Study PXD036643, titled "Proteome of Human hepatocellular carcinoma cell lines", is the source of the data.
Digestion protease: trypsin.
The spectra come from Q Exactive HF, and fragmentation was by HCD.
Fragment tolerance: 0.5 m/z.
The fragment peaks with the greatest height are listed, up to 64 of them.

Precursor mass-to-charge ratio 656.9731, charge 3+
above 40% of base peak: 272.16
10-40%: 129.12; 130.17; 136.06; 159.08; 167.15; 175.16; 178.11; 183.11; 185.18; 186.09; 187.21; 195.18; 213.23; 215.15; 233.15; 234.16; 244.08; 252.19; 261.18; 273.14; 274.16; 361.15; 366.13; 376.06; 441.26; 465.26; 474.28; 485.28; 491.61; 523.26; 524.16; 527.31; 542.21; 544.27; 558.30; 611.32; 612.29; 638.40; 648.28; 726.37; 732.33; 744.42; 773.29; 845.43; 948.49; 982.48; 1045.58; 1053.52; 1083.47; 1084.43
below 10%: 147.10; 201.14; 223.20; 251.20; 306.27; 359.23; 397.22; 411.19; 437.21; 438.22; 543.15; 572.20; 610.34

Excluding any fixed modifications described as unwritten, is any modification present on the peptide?
Negative.

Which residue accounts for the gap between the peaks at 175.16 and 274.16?
The distance between the peaks is 99.00, which fits the residue mass of valine (V), 99.07.

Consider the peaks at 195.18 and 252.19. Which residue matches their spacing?
Gap of 57.01 observed, consistent with residue mass 57.02 for glycine (G).

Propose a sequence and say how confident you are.
GHGWDYGIGGGWDHISVR (confidence 0.99)

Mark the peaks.
136.06: immonium Y
159.08: immonium W
167.15: a2
175.16: y1
195.18: b2
252.19: b3
274.16: y2
306.27: y5++
361.15: y3
474.28: y4
485.28: y8++
542.21: y10++
611.32: y5
612.29: y5 M+1
726.37: y6
773.29: b7
1083.47: y10
1084.43: y10 M+1

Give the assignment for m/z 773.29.
m/z 773.29 is labelled b7, which refers to the first 7 residues (GHGWDYG), charge 1+.

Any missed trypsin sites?
Count: 0.

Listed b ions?
b2, b3 and b7.